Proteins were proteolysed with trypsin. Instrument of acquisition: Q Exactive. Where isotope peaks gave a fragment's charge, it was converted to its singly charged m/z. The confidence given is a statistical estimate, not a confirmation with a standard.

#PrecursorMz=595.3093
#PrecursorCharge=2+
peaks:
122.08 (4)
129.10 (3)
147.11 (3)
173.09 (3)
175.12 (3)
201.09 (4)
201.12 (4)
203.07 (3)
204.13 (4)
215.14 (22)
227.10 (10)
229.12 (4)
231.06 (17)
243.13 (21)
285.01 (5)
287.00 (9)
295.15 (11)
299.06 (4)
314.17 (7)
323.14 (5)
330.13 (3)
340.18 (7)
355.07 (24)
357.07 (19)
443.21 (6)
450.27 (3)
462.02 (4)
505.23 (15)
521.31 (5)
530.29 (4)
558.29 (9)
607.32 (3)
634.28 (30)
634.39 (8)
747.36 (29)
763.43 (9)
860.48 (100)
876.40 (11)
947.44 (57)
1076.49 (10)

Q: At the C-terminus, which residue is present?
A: Lysine, symbol K.

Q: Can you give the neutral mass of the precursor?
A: 1188.604 Da, found by subtracting 1.00728 from the m/z and multiplying the difference by 2.

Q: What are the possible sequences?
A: DDVPEIAFVGK
Certainty: 0.99

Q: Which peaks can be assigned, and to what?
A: [(860.48, "y8"), (231.06, "b2"), (763.43, "y7"), (558.29, "PEIAF internal"), (634.39, "y6"), (314.17, "EIA internal"), (340.18, "PEI internal"), (521.31, "y5"), (204.13, "y2"), (330.13, "b3"), (129.10, "y1-H2O"), (450.27, "y4"), (203.07, "a2"), (147.11, "y1")]

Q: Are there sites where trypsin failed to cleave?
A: Missed sites: 0.